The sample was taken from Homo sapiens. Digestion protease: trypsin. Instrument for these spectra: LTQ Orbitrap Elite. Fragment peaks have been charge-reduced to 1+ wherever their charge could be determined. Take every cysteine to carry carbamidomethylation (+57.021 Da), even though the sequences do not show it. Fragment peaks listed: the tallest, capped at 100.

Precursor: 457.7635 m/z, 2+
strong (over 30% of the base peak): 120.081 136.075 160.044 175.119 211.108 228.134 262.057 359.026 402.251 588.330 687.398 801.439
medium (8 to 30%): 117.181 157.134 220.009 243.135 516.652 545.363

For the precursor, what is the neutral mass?
913.512 Da, found by subtracting 1.00728 from the m/z and multiplying the difference by 2.

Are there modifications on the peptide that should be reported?
No, none.

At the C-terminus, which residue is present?
R, that is, arginine.

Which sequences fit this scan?
LNVWQVR
Est. probability: 99%

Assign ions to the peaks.
y1	175.119
b2-NH3	211.108
b2	228.134
y3	402.251
y4	588.330
y5	687.398
y6	801.439

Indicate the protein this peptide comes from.
WD repeat-containing protein 43 (WDR43, Q15061), residues 246 to 252.

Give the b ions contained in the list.
b2.

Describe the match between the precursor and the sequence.
Calc. m/z 457.7640, error -1.0 ppm.

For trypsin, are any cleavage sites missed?
Count: 0.